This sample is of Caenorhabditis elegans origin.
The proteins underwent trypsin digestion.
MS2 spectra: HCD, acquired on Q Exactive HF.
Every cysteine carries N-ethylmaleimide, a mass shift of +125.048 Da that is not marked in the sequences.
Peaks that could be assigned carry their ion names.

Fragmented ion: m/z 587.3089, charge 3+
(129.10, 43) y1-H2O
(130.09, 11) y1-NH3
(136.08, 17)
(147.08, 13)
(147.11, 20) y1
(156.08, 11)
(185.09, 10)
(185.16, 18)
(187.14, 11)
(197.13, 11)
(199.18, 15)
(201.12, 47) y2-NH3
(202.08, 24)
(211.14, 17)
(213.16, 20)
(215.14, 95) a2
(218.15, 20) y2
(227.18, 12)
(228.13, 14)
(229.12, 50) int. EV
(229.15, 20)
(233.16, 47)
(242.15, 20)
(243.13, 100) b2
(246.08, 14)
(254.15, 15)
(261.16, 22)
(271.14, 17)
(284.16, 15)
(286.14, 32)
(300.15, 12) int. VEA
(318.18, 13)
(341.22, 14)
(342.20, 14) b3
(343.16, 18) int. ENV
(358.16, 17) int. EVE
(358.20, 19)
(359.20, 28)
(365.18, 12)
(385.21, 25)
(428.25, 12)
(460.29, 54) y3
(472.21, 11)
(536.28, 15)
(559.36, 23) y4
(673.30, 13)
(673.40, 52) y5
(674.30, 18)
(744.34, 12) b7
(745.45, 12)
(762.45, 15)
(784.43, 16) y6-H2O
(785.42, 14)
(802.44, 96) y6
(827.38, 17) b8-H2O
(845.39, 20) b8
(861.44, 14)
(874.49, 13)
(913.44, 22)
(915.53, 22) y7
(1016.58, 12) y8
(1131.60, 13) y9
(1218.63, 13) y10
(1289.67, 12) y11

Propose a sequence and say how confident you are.
LEVEASDTIENVK[GG]AK
Confidence: 99%